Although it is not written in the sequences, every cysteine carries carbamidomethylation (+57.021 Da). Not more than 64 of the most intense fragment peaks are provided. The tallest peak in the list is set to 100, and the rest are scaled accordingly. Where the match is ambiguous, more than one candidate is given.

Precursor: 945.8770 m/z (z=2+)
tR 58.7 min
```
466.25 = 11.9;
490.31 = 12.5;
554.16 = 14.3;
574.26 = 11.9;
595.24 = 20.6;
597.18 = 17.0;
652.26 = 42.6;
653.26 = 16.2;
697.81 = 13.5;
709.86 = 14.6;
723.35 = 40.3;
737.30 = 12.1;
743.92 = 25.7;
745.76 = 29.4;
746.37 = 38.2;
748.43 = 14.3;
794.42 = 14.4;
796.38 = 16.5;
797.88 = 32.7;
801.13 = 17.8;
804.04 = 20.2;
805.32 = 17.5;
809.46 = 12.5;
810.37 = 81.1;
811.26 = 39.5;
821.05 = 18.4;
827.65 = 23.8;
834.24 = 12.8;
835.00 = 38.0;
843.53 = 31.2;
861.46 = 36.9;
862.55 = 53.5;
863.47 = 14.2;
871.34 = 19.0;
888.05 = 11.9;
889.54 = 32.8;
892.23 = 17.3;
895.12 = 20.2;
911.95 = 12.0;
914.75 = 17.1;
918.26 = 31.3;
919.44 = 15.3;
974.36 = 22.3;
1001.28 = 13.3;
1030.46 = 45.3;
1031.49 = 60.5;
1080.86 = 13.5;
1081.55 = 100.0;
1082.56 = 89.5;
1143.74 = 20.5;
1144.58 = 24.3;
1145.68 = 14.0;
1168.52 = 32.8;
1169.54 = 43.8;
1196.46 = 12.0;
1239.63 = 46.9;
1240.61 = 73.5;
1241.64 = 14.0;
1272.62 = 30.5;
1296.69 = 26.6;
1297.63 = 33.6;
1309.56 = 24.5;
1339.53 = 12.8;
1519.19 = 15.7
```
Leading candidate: KEDSCQLGYSAGPCMGM
Confidence: 99%
PTMs: only the fixed ones
Formula: C75H119N21O28S4
Monoisotopic mass: 1889.7416 Da
Share of listed intensity explained: 31%
Bond coverage: 6 of 16
From protein: Protein AMBP (AMBP, P02760)
Residues: 227-243
Protein's organism: Homo sapiens
Observed mass: 1889.739 Da
Cleavage: one end was not made by the enzyme
Residues the ladder does not order: K1-Q6, G8-Y9, P13-M17
Fragment assignments:
1081.55  b9
810.37  y8
1239.63  b11
1030.46  y10
652.26  y6
723.35  y7
811.26  y8 M+1
861.46  b7
1168.52  b10
1296.69  b12
595.24  y5
653.26  y6 M+1
748.43  b6

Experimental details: The material is from Homo sapiens. Experimental condition: material: blood plasma, immunodepleted of 14 abundant proteins. Digestion of the proteins employed trypsin. Measured on LTQ Orbitrap Elite (CID). MS2 resolution: low (0.5 m/z tolerance).